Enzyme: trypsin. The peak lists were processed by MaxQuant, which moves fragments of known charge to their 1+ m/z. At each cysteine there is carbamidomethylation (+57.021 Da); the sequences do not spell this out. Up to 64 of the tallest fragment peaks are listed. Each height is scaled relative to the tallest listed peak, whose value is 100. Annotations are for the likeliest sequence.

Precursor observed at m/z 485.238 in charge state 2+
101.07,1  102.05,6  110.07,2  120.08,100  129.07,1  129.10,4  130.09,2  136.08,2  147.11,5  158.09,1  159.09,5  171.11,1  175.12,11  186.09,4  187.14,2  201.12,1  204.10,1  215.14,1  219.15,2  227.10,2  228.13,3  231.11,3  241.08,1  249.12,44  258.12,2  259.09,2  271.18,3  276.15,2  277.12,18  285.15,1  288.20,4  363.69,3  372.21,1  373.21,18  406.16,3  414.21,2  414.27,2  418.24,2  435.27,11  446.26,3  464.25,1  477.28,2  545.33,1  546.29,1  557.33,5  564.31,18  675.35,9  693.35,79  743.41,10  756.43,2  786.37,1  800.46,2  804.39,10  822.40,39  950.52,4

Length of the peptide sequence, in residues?
Its length is 7 residues.

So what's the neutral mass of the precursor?
From (m/z − 1.00728) × 2 we get 968.461 Da.

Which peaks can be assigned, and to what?
- 175.12: y1 +R
- 288.20: y2 +L
- 435.27: y3 +F
- 564.31: y4 +E
- 693.35: y5 +E
- 822.40: y6 +E
- 277.12: b2 +FE
- 406.16: b3 +E
- 158.09: y1-NH3
- 271.18: y2-NH3
- 418.24: y3-NH3
- 675.35: y5-H2O
- 804.39: y6-H2O
- 249.12: a2
- 241.08: int(EE-H2O)
- 259.09: int(EE)
- 102.05: Imm-E
- 120.08: Imm-F

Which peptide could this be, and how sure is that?
1. FEEEFLR	99%

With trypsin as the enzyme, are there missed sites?
No site was missed.

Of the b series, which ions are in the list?
b2 and b3.

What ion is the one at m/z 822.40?
The peak at m/z 822.40 comes from y6, that is, the last 6 residues (EEEFLR), charge 1+.

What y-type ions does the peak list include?
y1, y2, y3, y4, y5 and y6.